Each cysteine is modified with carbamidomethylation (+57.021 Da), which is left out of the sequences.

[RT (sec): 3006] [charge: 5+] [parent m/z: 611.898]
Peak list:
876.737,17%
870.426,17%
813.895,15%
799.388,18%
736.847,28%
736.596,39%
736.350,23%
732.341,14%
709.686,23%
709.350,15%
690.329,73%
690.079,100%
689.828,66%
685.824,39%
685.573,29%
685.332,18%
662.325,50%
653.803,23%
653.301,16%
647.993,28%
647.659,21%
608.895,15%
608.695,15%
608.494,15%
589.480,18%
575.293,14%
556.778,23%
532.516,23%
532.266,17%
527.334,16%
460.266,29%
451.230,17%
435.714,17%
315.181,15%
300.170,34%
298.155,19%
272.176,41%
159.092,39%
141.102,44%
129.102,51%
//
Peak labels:
460.27  y3 +WVR
575.29  y4 +D
662.33  y5 +S
799.39  y6 +H
870.43  y7 +A
435.71  y7++
556.78  y9++ +LE
813.90  y13++
647.66  y15+++ +WK
709.35  y17+++ +GQ
876.74  y21+++
300.17  b2 +LW
272.18  a2
608.49  parent-NH3^5
451.23  internal LEAH
159.09  imm(W)
608.70  parent-NH3^5 13C
608.90  parent-NH3^5 13C2
647.99  y15+++ 13C
709.69  y17+++ 13C
Ranked matches:
1. LWKEEEDGQWKEEQKLEAHSDWVR	0.90
PTMs: none
Formula: C136H199N37O44
Monoisotopic mass: 3054.4472 Da
Order taken from the database: L1-W2, E4-D7, G8-Q9, W10-K11, E12-K15, L16-E17, W22-R24

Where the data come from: The sample is from Homo sapiens. The protein sample was treated with trypsin for digestion. Acquired with HCD fragmentation.